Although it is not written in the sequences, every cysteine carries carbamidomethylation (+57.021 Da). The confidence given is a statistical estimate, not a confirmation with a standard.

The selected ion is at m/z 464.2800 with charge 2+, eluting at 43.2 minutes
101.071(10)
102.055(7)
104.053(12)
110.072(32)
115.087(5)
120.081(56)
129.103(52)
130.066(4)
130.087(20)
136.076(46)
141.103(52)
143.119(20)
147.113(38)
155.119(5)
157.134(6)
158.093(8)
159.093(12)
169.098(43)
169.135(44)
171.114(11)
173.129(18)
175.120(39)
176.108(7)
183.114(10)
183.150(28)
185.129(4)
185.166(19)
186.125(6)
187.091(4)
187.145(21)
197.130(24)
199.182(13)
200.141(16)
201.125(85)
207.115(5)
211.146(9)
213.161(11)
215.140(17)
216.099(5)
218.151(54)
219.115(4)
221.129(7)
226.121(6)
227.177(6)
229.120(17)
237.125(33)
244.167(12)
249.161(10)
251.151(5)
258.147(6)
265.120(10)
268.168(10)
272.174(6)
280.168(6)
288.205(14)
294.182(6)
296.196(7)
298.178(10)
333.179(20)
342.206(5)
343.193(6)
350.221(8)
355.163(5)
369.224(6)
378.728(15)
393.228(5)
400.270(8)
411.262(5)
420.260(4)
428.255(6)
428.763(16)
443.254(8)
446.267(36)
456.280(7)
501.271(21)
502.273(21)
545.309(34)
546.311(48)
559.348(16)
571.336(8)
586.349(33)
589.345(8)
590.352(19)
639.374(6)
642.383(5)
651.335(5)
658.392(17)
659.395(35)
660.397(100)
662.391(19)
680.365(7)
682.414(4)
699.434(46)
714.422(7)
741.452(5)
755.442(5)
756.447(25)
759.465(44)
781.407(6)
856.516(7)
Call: APVTLLDAK
Confidence in the match: 99%
Mods: none | Mass error: +1.9 ppm | Explained intensity: 38% | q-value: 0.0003 | Source protein: Protein phosphatase 1F (PPM1F, A0A6J2BM22) | Observed mass: 926.545 Da | Order not shown by the fragments: none
Marked peaks:
y1 +K: 147.113
y2 +A: 218.151
y3 +D: 333.179
y4 +L: 446.267
y5 +L: 559.348
y6 +T: 660.397
y7 +V: 759.465
y8 +P: 856.516
y8++: 428.763
b2 +AP: 169.098
b3 +V: 268.168
y1-H2O: 129.103
y1-NH3: 130.087
y2-H2O: 200.141
y2-NH3: 201.125
y4-H2O: 428.255
y6-H2O: 642.383
y7-H2O: 741.452
a2: 141.103
internal PVT-H2O: 280.168
internal PVT: 298.178
internal LLD: 342.206
internal PVTL: 411.262
internal TLLD: 443.254
internal PVTLLD: 639.374

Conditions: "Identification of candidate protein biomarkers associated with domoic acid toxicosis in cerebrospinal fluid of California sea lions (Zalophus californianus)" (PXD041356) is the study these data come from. In terms of species, the sample is from Zalophus californianus. Proteomics of cerebrospinal fluid from stranded California sea lions to find candidate biomarkers of domoic acid toxicosis. Animals were grouped as acute toxicosis (n=8), chronic toxicosis (n=19) or no toxicosis (n=13), with 40 post-mortem CSF samples analysed label-free. Recorded for this sample: material: cerebrospinal fluid; setting: stranded animals in rehabilitation, collected post-mortem. Digestion: trypsin. The data come from Orbitrap Fusion Lumos.